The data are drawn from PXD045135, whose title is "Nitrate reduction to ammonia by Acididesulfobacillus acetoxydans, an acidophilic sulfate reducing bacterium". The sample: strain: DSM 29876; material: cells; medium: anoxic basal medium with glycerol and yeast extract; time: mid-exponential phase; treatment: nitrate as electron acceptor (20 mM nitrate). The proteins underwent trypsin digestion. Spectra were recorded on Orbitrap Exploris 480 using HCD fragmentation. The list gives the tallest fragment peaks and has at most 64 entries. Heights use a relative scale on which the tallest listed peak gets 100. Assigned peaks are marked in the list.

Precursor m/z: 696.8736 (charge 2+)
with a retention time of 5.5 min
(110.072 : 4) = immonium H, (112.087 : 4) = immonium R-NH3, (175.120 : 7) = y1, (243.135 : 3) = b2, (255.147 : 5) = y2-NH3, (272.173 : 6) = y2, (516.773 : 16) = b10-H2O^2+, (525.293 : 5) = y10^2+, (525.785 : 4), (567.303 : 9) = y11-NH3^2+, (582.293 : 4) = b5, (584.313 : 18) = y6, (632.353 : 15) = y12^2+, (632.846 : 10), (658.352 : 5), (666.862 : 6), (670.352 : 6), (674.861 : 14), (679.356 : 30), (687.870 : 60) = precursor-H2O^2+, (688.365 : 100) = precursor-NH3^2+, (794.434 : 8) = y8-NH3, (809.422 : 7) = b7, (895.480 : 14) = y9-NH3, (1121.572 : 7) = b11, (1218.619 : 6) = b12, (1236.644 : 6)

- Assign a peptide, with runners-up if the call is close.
  ELTHTARPSGAPR
Confidence in the match: near certain, 99%